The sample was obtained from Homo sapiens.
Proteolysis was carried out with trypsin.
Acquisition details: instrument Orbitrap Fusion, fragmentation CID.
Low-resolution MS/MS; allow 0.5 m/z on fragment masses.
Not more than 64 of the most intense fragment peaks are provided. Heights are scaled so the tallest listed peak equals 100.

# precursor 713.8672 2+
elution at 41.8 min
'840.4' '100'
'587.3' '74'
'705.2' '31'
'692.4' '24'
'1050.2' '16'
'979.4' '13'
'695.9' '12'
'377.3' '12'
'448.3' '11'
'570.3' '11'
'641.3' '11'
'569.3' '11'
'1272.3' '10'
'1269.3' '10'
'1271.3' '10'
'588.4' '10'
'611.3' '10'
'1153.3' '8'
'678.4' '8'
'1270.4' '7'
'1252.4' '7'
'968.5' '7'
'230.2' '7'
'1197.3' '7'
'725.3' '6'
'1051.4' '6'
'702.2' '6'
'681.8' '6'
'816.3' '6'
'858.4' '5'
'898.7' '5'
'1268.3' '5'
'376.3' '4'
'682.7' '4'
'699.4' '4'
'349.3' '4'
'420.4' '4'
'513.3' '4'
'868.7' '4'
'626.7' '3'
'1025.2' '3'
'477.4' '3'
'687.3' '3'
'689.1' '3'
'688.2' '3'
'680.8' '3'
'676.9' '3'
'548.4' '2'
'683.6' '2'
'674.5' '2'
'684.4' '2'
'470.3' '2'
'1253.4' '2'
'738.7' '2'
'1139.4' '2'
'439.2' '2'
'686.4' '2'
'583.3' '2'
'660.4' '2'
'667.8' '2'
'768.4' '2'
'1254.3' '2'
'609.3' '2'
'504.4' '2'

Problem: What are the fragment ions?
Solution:
m/z 840.4: b_5
m/z 587.3: y_5
m/z 705.2: precursor-H2O²⁺
m/z 1050.2: y_9
m/z 979.4: y_8
m/z 377.3: b_1
m/z 448.3: b_2
m/z 570.3: y_5-NH3
m/z 569.3: y_5-H2O
m/z 588.4: y_5 13C
m/z 611.3: b_3
m/z 1153.3: b_8
m/z 1252.4: b_9
m/z 968.5: b_6
m/z 725.3: b_4
m/z 1051.4: y_9 13C
m/z 702.2: y_6
m/z 816.3: y_7
m/z 349.3: a_1
m/z 684.4: y_6-H2O
m/z 1253.4: b_9 13C
m/z 583.3: a_3

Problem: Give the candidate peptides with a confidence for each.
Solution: [TMT6plex]-FAYNDQGQVR [99%]

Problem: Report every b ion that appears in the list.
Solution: b1, b2, b3, b4, b5, b6, b8 and b9.

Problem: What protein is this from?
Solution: Histone-lysine N-methyltransferase SUV39H1 (SUV39H1, O43463), residues 203 to 212.